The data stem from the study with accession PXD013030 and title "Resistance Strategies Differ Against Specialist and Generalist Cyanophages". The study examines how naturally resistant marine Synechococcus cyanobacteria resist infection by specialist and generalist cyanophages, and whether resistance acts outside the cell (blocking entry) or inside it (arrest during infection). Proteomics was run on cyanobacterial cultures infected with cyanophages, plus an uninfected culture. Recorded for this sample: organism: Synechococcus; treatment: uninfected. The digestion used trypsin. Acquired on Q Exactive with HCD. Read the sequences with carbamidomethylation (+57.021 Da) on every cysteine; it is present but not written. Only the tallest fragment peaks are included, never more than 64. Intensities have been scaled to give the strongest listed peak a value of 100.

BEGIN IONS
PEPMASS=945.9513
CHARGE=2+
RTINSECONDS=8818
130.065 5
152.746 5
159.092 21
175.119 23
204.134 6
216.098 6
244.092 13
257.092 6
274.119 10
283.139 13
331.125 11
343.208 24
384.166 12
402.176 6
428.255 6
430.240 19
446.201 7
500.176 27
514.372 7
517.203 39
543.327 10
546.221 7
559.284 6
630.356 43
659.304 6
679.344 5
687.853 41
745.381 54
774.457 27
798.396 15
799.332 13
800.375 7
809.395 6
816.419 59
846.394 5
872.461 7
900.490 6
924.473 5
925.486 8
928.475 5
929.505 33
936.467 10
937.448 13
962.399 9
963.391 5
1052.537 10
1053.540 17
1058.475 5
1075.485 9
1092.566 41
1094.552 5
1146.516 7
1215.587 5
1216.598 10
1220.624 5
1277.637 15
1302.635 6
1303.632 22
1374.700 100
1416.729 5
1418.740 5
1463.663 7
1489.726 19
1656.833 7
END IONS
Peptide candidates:
1. WSQDPGQYIAN[+0.9840]SLSPAR, 0.99
PTMs: deamidation on N11; Precursor mass error: -1.5 ppm; Matched intensity: 73%; Bond coverage: 14 of 16; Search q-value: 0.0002; Measured neutral mass: 1889.888 Da; Order not shown by the fragments: W1-S2, P15-A16
Peak labels: imm(W) at 159.092 | y1 at 175.119 | SQ internal at 216.098 | QD internal at 244.092 | b2 at 274.119 | PGQ internal at 283.139 | SQD internal at 331.125 | y3 at 343.208 | b3-H2O at 384.166 | b3 at 402.176 | y4 at 430.240 | PGQY internal at 446.201 | b4-NH3 at 500.176 | b4 at 517.203 | y5 at 543.327 | PGQYI internal at 559.284 | y6 at 630.356 | y13-NH3++ at 679.344 | y13++ at 687.853 | y7 at 745.381 | b7 at 799.332 | y15++ at 809.395 | y8 at 816.419 | y9 at 929.505 | b8 at 962.399 | b9 at 1075.485 | y10 at 1092.566 | b10 at 1146.516 | y11 at 1220.624 | y12 at 1277.637 | y13 at 1374.700 | y14 at 1489.726